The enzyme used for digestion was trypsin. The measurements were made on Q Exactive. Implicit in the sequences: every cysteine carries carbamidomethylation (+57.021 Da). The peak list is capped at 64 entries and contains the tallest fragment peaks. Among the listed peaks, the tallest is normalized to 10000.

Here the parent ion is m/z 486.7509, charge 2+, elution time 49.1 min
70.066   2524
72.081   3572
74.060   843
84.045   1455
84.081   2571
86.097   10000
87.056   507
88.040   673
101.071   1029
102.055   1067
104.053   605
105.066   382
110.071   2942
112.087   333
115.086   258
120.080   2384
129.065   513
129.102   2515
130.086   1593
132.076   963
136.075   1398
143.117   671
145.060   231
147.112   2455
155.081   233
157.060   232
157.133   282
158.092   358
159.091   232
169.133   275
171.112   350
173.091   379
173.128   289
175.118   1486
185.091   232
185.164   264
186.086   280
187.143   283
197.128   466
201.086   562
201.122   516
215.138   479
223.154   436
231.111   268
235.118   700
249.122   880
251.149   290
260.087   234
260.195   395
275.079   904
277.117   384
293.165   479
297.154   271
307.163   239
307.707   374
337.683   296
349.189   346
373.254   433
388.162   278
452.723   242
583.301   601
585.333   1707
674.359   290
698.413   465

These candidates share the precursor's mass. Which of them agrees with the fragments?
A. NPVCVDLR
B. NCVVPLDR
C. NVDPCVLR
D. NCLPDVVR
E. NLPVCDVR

D; NCLPDVVR. Matching the b and y ions to the spectrum gives 1 for A, 3 for B, 1 for C, 6 for D and 1 for E.

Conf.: 0.90
Annotation:
m/z 70.066: immonium P
m/z 72.081: immonium V
m/z 86.097: immonium L/I
m/z 87.056: a1
m/z 88.040: immonium D
m/z 112.087: immonium R-NH3
m/z 158.092: y1-NH3
m/z 175.118: y1
m/z 275.079: b2
m/z 373.254: y3
m/z 388.162: b3
m/z 585.333: y5
m/z 698.413: y6